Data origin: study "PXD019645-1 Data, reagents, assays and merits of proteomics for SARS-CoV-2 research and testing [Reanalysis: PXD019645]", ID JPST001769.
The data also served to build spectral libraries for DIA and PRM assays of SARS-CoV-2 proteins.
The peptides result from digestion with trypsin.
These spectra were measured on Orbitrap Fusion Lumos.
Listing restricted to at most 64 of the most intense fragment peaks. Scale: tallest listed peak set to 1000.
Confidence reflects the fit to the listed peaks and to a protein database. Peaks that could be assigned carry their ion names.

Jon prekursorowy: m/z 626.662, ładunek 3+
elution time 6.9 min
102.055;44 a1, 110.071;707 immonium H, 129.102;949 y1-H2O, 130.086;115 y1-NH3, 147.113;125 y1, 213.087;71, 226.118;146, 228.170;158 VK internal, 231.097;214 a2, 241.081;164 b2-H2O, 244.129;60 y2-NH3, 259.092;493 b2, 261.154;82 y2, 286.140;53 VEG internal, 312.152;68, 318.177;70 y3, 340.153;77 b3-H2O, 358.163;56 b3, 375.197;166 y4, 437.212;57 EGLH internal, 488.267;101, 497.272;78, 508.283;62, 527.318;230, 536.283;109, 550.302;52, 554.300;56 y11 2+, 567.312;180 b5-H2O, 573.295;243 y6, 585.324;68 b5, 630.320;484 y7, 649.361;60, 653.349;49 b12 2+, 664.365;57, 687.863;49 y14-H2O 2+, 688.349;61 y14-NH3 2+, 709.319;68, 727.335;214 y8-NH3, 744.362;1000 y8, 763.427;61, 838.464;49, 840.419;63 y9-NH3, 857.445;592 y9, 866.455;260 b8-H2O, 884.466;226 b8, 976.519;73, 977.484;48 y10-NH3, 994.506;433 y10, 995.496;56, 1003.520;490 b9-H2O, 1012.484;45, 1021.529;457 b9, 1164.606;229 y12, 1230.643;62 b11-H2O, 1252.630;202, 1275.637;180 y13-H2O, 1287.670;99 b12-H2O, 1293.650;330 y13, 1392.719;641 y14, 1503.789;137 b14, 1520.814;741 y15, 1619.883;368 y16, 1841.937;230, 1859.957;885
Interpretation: EEVKVEGLHINGPTGGNK
Confidence in the match: 0.99
Modified residues: none
Monoisotopic mass: 1876.9643 Da
Intensity explained: 81%
Residues whose order the peaks leave open: P13-T14